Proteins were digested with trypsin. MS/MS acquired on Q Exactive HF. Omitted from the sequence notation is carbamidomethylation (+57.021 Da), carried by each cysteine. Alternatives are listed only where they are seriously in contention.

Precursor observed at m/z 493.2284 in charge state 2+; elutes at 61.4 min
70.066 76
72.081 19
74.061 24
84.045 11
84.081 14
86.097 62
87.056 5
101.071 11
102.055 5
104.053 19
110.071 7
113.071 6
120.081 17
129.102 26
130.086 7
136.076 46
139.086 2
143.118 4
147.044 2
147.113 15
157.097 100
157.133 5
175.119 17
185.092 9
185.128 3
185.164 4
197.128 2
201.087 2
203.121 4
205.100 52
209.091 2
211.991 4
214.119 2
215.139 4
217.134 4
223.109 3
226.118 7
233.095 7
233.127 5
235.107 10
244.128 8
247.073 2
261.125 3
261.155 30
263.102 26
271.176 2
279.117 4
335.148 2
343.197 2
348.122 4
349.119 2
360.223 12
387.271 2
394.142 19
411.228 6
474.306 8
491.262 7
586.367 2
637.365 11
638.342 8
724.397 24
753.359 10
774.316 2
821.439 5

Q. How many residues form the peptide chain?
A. It has 8 residues.

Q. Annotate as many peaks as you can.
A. y1 (147.11); y2 (261.16); y3 (360.22); y4 (491.26); y6 (753.36); b2 (233.10); b3 (348.12); y1-H2O (129.10); y1-NH3 (130.09); y2-NH3 (244.13); y3-NH3 (343.20); a1 (74.06); a2 (205.10); int. MDF (394.14); V immonium (72.08); K-NH3 immonium (84.08); N immonium (87.06); M immonium (104.05); F immonium (120.08); b3 M+1 (349.12)

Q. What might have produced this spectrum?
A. TMDFMVNK, probability 0.99

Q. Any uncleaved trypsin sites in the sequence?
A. Missed sites: 0.

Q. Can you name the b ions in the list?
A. b2 and b3.

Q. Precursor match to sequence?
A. Since the calculated m/z is 493.2277, the error works out to +1.4 ppm.